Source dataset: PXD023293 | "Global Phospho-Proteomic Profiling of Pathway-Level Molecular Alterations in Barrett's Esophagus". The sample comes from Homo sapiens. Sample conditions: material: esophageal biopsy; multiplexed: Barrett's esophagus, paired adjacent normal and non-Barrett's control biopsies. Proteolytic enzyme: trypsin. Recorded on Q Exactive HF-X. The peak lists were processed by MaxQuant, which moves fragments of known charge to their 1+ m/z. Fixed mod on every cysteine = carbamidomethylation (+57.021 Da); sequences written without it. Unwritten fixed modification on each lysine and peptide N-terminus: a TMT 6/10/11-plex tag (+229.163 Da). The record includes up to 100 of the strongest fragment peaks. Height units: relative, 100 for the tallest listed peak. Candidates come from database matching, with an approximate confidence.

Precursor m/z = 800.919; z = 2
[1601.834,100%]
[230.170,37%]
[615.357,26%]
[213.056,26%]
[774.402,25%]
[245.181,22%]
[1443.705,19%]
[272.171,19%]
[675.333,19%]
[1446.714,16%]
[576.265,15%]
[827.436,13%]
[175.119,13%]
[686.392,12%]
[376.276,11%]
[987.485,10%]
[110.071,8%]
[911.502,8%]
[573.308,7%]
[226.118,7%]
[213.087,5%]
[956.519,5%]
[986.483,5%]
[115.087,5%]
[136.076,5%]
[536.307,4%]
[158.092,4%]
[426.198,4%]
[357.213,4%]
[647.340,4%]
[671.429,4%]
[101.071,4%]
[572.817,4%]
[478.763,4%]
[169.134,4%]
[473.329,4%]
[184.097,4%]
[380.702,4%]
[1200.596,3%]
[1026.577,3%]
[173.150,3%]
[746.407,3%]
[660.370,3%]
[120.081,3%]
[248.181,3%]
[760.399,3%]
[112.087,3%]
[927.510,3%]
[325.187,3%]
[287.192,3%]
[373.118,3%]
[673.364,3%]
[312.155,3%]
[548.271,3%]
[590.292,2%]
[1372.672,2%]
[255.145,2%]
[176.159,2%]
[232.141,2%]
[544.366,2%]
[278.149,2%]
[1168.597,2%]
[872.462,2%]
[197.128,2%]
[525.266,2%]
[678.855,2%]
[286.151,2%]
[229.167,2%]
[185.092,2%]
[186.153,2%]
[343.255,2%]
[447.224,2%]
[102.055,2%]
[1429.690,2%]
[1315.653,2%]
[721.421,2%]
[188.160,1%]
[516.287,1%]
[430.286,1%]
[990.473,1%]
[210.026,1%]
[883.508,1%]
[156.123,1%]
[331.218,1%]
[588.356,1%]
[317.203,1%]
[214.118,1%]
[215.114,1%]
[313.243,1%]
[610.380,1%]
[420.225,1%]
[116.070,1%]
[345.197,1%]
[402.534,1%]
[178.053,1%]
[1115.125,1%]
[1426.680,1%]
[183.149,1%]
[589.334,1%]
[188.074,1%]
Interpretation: GCEVVPDVNVAGR
How sure: 99%
Matched intensity: 31%
Bonds covered: 9 of 12
Organism: Homo sapiens
Precursor neutral mass: 1599.823 Da
Order not shown by the fragments: P6-D7, N9-A11
Identified fragments:
102.06: imm E
112.09: imm R-17
158.09: y1-17
175.12: y1
215.11: y2-17
230.17: tag ion
232.14: y2
286.15: y3-17
287.19: b1
312.16: internal VPD
426.20: internal PDVN
447.22: b2
516.29: y5
525.27: internal PDVNV
548.27: a3
576.27: b3
615.36: y6
647.34: a4
675.33: b4
746.41: a5
774.40: b5
827.44: y8
986.48: b7